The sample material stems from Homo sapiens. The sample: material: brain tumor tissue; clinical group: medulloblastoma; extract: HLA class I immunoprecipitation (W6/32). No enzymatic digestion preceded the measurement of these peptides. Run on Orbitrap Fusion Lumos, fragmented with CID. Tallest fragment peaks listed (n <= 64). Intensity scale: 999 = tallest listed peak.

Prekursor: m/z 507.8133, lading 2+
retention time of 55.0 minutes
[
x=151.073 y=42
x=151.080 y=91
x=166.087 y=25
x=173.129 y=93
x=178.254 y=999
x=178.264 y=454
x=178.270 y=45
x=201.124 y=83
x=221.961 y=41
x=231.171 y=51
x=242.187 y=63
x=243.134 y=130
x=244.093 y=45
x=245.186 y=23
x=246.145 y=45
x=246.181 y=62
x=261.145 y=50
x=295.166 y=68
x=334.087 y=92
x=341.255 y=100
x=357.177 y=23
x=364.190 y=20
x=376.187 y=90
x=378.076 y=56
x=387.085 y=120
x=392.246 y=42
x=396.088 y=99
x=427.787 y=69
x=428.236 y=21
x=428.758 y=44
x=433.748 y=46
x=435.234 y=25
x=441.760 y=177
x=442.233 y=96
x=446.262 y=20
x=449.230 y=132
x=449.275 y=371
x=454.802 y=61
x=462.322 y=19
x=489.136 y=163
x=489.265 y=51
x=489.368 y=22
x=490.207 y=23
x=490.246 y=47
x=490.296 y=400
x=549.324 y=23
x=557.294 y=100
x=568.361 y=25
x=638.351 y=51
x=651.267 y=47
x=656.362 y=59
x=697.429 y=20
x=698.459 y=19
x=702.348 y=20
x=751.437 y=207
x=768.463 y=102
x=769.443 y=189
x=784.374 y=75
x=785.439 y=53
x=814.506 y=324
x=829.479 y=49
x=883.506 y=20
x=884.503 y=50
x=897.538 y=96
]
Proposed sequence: LEKDAVIKV
Match probability: 65%
Other candidates: TVNEIVLKV 5%
Fragment ions (first sequence):
[
x=151.073 y=42 "?"
x=151.080 y=91 "?"
x=166.087 y=25 "?"
x=173.129 y=93 "?"
x=178.254 y=999 "?"
x=178.264 y=454 "?"
x=178.270 y=45 "?"
x=201.124 y=83 "?"
x=221.961 y=41 "?"
x=231.171 y=51 "?"
x=242.187 y=63 "?"
x=243.134 y=130 "b2"
x=244.093 y=45 "?"
x=245.186 y=23 "?"
x=246.145 y=45 "?"
x=246.181 y=62 "y2"
x=261.145 y=50 "?"
x=295.166 y=68 "?"
x=334.087 y=92 "?"
x=341.255 y=100 "y3-H2O"
x=357.177 y=23 "?"
x=364.190 y=20 "?"
x=376.187 y=90 "?"
x=378.076 y=56 "?"
x=387.085 y=120 "?"
x=392.246 y=42 "?"
x=396.088 y=99 "?"
x=427.787 y=69 "?"
x=428.236 y=21 "?"
x=428.758 y=44 "?"
x=433.748 y=46 "?"
x=435.234 y=25 "?"
x=441.760 y=177 "?"
x=442.233 y=96 "?"
x=446.262 y=20 "?"
x=449.230 y=132 "?"
x=449.275 y=371 "b8²⁺"
x=454.802 y=61 "?"
x=462.322 y=19 "?"
x=489.136 y=163 "?"
x=489.265 y=51 "?"
x=489.368 y=22 "?"
x=490.207 y=23 "?"
x=490.246 y=47 "?"
x=490.296 y=400 "?"
x=549.324 y=23 "?"
x=557.294 y=100 "b5"
x=568.361 y=25 "?"
x=638.351 y=51 "b6-H2O"
x=651.267 y=47 "?"
x=656.362 y=59 "b6"
x=697.429 y=20 "?"
x=698.459 y=19 "?"
x=702.348 y=20 "?"
x=751.437 y=207 "b7-H2O"
x=768.463 y=102 "?"
x=769.443 y=189 "b7"
x=784.374 y=75 "?"
x=785.439 y=53 "?"
x=814.506 y=324 "?"
x=829.479 y=49 "?"
x=883.506 y=20 "?"
x=884.503 y=50 "y8-NH3"
x=897.538 y=96 "b8"
]